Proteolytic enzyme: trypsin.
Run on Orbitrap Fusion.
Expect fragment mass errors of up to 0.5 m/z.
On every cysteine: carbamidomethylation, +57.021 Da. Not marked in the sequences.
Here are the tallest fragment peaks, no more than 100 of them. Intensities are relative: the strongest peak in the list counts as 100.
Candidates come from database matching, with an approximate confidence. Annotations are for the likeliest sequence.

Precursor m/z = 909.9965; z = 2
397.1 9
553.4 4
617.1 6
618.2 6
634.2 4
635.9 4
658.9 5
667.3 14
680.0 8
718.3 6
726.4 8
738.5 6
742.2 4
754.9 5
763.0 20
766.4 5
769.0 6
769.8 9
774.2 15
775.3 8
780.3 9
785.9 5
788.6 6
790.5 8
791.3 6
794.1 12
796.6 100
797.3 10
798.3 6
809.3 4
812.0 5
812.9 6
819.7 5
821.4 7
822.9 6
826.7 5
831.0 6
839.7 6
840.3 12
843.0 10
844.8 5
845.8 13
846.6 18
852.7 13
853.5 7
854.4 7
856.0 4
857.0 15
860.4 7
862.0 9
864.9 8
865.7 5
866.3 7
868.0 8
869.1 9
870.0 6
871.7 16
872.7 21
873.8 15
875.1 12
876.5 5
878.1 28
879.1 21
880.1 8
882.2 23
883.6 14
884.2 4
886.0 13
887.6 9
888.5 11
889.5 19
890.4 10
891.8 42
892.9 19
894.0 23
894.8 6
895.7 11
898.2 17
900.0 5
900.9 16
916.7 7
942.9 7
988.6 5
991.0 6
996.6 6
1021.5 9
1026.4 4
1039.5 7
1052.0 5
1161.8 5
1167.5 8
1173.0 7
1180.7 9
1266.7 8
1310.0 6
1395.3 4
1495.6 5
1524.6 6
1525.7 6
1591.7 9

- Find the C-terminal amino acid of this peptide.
  Residue: lysine (K).

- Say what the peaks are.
  y3 +YSK at 397.1 | y6 +EVI at 738.5 | y9 +EGD at 1039.5 | y10 +K at 1167.5 | y11 +V at 1266.7 | y14 +PLD at 1591.7 | y14²⁺ at 796.6 | b5 at 553.4 | b7 +VK at 780.3 | y9-H2O at 1021.5 | b8-H2O at 891.8 | precursor-H2O²⁺ at 900.9 | b8-H2O iso1 at 892.9

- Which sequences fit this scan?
  KVPLDVKEGDEVIYSK 0.99

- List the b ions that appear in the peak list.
  b5 and b7.

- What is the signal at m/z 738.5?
  At m/z 738.5 the ion is y6, which denotes the last 6 residues (EVIYSK), charge 1+.